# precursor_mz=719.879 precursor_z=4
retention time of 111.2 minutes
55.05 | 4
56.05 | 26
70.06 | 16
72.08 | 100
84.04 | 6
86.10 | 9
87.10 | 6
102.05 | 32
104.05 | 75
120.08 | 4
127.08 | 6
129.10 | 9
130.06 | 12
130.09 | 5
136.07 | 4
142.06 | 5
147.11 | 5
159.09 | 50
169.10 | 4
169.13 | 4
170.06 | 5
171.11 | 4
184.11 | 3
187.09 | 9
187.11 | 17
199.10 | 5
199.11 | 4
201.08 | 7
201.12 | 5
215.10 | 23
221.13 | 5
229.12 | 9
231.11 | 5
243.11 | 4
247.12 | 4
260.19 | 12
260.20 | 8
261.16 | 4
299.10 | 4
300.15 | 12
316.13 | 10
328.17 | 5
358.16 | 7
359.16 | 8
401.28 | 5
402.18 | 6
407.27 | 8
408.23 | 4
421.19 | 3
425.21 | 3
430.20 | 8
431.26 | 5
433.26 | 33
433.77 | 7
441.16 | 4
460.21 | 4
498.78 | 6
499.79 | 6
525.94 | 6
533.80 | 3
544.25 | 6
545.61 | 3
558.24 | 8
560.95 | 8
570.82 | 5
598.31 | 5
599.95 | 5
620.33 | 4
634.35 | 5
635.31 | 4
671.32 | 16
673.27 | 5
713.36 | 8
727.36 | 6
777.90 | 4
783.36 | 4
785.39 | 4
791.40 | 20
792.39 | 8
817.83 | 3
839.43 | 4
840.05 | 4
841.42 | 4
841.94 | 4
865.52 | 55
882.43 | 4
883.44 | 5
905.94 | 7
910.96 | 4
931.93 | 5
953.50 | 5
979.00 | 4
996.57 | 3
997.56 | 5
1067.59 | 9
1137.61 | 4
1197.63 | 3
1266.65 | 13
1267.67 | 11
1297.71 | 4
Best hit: VDVDELKPVAAEWEVEAMPTFLFLK - 99%
Modifications: none | Calculated monoisotopic mass: 2875.4718 Da | Matched intensity: 61% | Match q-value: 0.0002 | Protein match: Thioredoxin H-type 1 (L484_021898, W9S3Z3) | Protein positions: 123-147 | Neutral mass: 2875.487 Da
Labelled peaks: immonium V = 72.08, immonium M = 104.05, y7 = 865.52, immonium W = 159.09, y7++ = 433.26, immonium E = 102.05, b2 = 215.10, b14++ = 791.40, a2 = 187.11, b6 = 671.32, immonium P = 70.06, b12 = 1266.65, VEA internal = 300.15, y2 = 260.19, EW internal = 316.13, y9 = 1067.59, immonium L/I = 86.10, EV internal = 229.12, b5 = 558.24, y3 = 407.27, y15++ = 905.94, AE internal = 201.08, y8++ = 498.78, immonium E-H2O = 84.04, y1-NH3 = 130.09, EV-CO internal = 201.12, immonium F = 120.08, b11 = 1137.61, FLF internal = 408.23, FL internal = 261.16, b10++ = 533.80, y8 = 996.57

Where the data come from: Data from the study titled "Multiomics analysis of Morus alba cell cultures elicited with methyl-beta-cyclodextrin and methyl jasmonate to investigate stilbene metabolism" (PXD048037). This one is from Morus alba. The sample: material: suspension culture cells; extract: total protein, phenol extraction, tryptic digest; time: 72 h. The proteins had been digested by trypsin. How were the spectra acquired? On 6550 iFunnel Q-TOF LC/MS, using CID.